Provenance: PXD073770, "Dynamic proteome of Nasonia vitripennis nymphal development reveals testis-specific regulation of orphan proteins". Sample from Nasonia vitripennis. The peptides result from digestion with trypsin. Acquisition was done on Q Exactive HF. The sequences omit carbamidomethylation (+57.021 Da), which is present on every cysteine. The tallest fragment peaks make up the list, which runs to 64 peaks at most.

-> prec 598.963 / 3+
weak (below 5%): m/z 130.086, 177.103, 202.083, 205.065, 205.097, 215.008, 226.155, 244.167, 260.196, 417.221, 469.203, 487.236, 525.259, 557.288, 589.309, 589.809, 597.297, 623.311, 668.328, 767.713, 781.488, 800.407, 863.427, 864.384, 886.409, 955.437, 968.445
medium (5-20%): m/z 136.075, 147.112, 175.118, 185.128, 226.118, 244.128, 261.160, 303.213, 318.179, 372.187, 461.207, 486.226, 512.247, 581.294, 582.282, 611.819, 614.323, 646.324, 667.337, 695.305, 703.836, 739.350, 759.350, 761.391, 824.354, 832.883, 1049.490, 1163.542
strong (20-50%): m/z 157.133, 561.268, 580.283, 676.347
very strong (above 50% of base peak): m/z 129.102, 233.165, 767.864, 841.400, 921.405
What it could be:
  IFGADKNKPEDYNGAR - 99%
PTMs: none
Formula: C78H119N23O26
Theoretical neutral mass: 1793.8697 Da
Explained intensity: 69%
Backbone bonds with an ion: 13 of 15
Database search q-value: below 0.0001
Species: Nasonia vitripennis
Observed mass: 1793.867 Da
Stretches of unproven order: N13-A15
Labelled peaks:
ion	m/z
imm Y	136.075
y1	175.118
int FG-CO	177.103
int FG	205.097
int KP	226.155
a2	233.165
int DK	244.128
b2	261.160
b3	318.179
int GADK	372.187
y4	417.221
y8²⁺	461.207
y14³⁺	512.247
y9²⁺	525.259
y15³⁺	561.268
y5	580.283
y10²⁺	582.282
b6-H2O	614.323
y11²⁺	646.324
y6	695.305
y12²⁺	703.836
y13²⁺	739.350
y14-NH3²⁺	759.350
y14²⁺	767.864
y7	824.354
y15-NH3²⁺	832.883
y15²⁺	841.400
y8	921.405
y9	1049.490
y10	1163.542